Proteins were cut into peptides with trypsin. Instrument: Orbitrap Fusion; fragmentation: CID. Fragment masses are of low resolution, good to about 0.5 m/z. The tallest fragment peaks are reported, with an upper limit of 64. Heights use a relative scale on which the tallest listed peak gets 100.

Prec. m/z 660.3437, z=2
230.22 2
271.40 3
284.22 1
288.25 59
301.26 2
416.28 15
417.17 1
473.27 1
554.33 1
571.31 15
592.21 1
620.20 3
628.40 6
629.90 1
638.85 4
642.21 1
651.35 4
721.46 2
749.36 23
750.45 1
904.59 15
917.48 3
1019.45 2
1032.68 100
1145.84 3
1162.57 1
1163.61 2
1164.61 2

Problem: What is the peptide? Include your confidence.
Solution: [TMT6plex]-ADGFEPADLR (confidence 0.99)

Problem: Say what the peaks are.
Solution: 288.25 y2, 301.26 b1, 416.28 b2, 417.17 b2 M+1, 473.27 b3, 554.33 y5-NH3, 571.31 y5, 651.35 p-H2O++, 721.46 a5, 749.36 b5, 750.45 b5 M+1, 904.59 y8, 917.48 b7, 1019.45 y9, 1032.68 b8

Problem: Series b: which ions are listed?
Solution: b1, b2, b3, b5, b7 and b8.